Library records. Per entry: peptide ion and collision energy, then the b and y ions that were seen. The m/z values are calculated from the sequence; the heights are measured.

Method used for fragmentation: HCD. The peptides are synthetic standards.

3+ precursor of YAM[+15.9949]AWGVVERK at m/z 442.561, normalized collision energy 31
531.325:1000 [y4]
687.415:1000 [y6]
432.257:400 [y3]
873.494:380 [y7]
944.531:310 [y8]
630.393:200 [y5]
235.108:160 [b2]
303.214:150 [y2]
546.287:150 [y9++]
147.113:140 [y1]
266.166:140 [y4++]
437.251:140 [y7++]
696.281:140 [b6]
472.769:130 [y8++]
382.143:90 [b3]
581.805:90 [y10++]
344.211:50 [y6++]
453.180:50 [b4]
152.111:20 [y2++]
315.700:20 [y5++]

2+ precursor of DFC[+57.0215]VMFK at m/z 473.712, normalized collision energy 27
684.321:1000 [y5]
524.290:289 [y4]
425.222:253 [y3]
294.181:241 [y2]
147.113:133 [y1]
263.103:133 [b2]
416.198:84 [y6++]
423.133:84 [b3]
342.664:60 [y5++]
522.202:36 [b4]
831.389:12 [y6]

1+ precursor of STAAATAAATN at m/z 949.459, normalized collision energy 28
645.320:1000 [b8]
574.283:860 [b7]
716.357:719 [b9]
402.198:491 [b5]
503.246:438 [b6]
331.161:298 [b4]
817.405:298 [b10]
548.267:246 [y6]
447.220:175 [y5]
234.108:158 [y2]
305.146:123 [y3]
376.183:123 [y4]
619.305:123 [y7]
260.124:53 [b3]